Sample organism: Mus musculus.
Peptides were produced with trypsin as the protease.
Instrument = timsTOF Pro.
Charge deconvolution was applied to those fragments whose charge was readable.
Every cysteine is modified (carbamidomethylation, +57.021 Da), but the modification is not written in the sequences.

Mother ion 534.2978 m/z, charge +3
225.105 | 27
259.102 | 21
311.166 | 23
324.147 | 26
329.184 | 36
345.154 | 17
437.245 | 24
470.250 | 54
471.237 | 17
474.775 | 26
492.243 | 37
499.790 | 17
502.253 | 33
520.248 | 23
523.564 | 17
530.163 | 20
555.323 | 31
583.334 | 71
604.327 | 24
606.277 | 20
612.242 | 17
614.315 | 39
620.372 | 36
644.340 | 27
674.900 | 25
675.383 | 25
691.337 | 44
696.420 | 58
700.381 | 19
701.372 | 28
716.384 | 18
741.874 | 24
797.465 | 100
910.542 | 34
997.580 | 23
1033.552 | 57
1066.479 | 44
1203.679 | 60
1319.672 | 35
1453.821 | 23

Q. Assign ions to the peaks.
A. y3 +HWK 470.25, y4 +I 583.33, y5 +L 696.42, y6 +T 797.47, y7 +L 910.54, y8 +S 997.58, y12 1453.82, b6 691.34, y11-NH3 2+ 675.38, b3-H2O 345.15

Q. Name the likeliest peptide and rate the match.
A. FSQLQSLTLIHWK, probability 0.99

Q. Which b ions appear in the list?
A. b6.

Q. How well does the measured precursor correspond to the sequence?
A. From the calculated m/z, 534.2997, an error of -3.6 ppm follows.